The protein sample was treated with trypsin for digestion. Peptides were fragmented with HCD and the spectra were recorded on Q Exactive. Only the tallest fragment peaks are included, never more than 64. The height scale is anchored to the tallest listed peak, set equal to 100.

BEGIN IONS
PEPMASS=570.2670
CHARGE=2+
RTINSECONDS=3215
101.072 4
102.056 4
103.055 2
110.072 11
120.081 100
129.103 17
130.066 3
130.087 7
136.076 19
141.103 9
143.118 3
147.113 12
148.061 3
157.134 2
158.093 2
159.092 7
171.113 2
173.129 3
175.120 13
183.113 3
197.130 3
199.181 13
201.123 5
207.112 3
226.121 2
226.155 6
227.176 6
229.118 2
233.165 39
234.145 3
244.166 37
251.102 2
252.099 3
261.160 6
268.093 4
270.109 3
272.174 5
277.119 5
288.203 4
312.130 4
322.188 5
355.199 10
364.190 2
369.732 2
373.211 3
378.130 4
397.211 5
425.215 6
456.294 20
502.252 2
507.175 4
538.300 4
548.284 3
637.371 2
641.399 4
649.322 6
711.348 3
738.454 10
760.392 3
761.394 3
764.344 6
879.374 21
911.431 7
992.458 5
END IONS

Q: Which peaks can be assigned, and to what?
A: 147.11 = y1 +K, 244.17 = y2 +P, 373.21 = y3 +E, 502.25 = y4 +E, 649.32 = y5 +F, 764.34 = y6 +D, 879.37 = y7 +D, 992.46 = y8 +L, 261.16 = b2 +FL, 129.10 = y1-H2O, 130.09 = y1-NH3, 226.16 = y2-H2O, 355.20 = y3-H2O, 233.17 = a2, 201.12 = int(LD-CO), 229.12 = int(LD), 277.12 = int(FE), 378.13 = int(DDF), 507.18 = int(DDFE), 102.06 = immonium E, 120.08 = immonium F

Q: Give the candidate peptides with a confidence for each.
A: FLDDFEEPK (prob. 99%)

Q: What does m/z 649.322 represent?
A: m/z 649.322 = y5; the last 5 residues (FEEPK), charge 1+.

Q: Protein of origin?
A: Cytochrome c oxidase assembly factor 3, mitochondrial (Ccdc56, P0DKM0), residues 75 to 83.

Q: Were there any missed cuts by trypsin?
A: Missed cleavages: none.

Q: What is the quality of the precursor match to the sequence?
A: Computed m/z 570.2664, giving +1.0 ppm error.